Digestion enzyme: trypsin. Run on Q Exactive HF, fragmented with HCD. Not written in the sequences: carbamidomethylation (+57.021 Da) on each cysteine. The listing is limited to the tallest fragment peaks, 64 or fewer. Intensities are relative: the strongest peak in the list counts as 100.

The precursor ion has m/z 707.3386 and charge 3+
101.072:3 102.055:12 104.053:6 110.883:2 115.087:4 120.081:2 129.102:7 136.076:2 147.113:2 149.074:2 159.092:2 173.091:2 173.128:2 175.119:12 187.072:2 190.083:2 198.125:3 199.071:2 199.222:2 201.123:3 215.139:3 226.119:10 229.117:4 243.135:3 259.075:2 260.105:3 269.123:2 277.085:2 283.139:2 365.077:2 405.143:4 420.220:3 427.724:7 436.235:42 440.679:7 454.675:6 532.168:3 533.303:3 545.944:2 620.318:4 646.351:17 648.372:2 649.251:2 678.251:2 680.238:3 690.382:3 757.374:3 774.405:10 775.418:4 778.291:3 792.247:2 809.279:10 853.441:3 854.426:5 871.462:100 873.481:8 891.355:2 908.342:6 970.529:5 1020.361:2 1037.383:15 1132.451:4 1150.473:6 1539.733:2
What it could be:
#1 M[Oxidation]QSGEMEVELVPQGTLAER, 0.60
#2 MQSGEM[Oxidation]EVELVPQGTLAER, 0.35
The peaks do not settle the modification site.
Measured neutral mass: 2118.994 Da
Peaks accounted for for the leading candidate:
y1 175.119
y6 646.351
y7 774.405
y8 871.462
y8^2+ 436.235
y9 970.529
b6 680.238
b7 809.279
b8 908.342
b9 1037.383
b10 1150.473
y8-17^2+ 427.724
y10-18^2+ 533.303
b2-17 259.075
b5-17 532.168
b7-17 792.247
b9-17 1020.361
int GE 187.072
int PQ-28 198.125
int EV-28 201.123
int TL 215.139
int PQ 226.119
int EV 229.117
int EL 243.135
int PQG 283.139
int SGEM 405.143
Imm-Q 101.072
Imm-E 102.055
Imm-M 104.053